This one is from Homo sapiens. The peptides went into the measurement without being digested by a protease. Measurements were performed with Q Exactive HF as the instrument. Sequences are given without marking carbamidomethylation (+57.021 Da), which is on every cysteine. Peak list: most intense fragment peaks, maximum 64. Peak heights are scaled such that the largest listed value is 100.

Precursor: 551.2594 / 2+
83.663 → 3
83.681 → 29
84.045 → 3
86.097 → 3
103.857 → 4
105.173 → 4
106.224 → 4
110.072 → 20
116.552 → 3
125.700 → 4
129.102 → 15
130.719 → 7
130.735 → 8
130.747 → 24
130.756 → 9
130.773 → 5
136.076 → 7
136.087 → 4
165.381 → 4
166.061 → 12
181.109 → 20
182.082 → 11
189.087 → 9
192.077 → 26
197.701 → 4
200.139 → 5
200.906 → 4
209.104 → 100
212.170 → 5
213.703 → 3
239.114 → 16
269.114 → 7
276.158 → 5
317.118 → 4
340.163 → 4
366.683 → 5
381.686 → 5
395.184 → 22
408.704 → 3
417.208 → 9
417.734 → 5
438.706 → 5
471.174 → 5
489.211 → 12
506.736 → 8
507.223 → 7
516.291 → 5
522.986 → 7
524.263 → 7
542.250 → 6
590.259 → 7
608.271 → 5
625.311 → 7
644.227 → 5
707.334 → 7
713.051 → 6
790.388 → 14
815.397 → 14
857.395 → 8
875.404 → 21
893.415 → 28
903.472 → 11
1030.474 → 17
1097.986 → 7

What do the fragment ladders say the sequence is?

The precursor has m/z 551.2594 and charge 2+, which gives a neutral mass of 1100.504 Da.

Take water plus a proton (19.018) as the start and read the y series from the C-terminus:
y1 182.082: +163.064 = Y
y2 269.114: +87.032 = S
y4 507.223: +238.109 = a gap consistent with H + T
y5 608.271: +101.048 = T
y6 707.334: +99.063 = V
y7 893.415: +186.081 = W
y8 1030.474: +137.059 = H
From the final y ion to the full peptide (MH+): 71.04 = A

b-ion ladder, read starting at the N-terminus, from a single proton (1.007):
b2 209.104: +208.097 = a gap consistent with A + H
b3 395.184: +186.080 = W

These singly charged ions give only part of the sequence: AHWVT{238.109}SY.

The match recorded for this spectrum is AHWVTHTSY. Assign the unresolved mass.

The gap of 238.109 is HT, calculated 238.107.
The peptide's calculated mass is 1100.504 Da.

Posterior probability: 99%
Fragment matches:
110.072: imm. H
136.076: imm. Y
181.109: a2+
182.082: y1+
189.087: internal TS
209.104: b2+
239.114: internal TH
269.114: y2+
340.163: internal THT
366.683: b6++
395.184: b3+
417.208: b7++
489.211: y4-H2O+
506.736: y8-H2O++
507.223: y4+
524.263: internal HWVT
542.250: parent-H2O++
590.259: y5-H2O+
608.271: y5+
707.334: y6+
815.397: b7-H2O+
875.404: y7-H2O+
893.415: y7+
1030.474: y8+